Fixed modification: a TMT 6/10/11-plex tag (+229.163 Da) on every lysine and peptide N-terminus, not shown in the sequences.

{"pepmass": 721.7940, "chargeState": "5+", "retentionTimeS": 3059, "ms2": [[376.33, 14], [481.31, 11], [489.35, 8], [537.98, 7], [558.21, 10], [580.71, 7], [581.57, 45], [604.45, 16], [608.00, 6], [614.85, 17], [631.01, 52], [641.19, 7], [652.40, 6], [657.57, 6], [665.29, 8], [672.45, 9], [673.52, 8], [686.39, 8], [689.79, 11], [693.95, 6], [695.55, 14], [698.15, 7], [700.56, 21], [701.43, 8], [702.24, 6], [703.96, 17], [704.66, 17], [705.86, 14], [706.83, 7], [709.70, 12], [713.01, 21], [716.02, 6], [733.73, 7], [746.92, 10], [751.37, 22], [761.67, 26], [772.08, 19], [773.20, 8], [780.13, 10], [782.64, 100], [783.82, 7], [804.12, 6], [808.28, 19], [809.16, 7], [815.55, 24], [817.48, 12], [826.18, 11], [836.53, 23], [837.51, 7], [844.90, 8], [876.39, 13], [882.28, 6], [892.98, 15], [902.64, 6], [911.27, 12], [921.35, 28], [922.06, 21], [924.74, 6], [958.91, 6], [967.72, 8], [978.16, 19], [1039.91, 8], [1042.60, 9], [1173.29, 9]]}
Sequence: M(+15.99)YDYHVLDM(+15.99)IELGIENFVSLKDIK, confident, 99%
Modified residues: oxidation on M1 and oxidation on M9
Elemental formula: C156[13C]12H265N32[15N]3O47S2
Calculated monoisotopic mass: 3603.9177 Da
Source protein: Ribosome production factor 2 homolog (RPF2, Q9H7B2)
Position in protein: 108-131
Protein's organism: Homo sapiens
Stretches of unproven order: M1-I10
Fragment matches: y1 (376.33), y4^2+ (481.31), y2 (489.35), y5^2+ (537.98), y6^2+ (581.57), y3 (604.45), y7^2+ (631.01), y8^2+ (704.66), y9^2+ (761.67), b10^2+ (772.08), y10^2+ (826.18), b11^2+ (836.53), b12^2+ (892.98), y12^2+ (911.27), b13^2+ (921.35), y13^2+ (967.72), b14^2+ (978.16), b15^2+ (1042.60), b17^2+ (1173.29)

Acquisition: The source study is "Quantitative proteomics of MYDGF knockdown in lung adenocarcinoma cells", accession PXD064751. organism=Homo sapiens. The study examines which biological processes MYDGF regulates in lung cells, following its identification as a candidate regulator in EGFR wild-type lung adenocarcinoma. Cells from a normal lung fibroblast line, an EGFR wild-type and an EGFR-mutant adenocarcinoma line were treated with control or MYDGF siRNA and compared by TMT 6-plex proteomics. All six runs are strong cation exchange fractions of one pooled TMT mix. Protein in TEABC, TCEP reduction, MMTS alkylation, trypsin digestion, TMT 6-plex labelling and pooling; SCX fractionation then nano reversed-phase C18 LC-MS/MS on an Orbitrap Fusion Lumos. Protease used: trypsin. MS2 spectra: CID, acquired on Orbitrap Fusion Lumos. Fragment masses are of low resolution, good to about 0.5 m/z.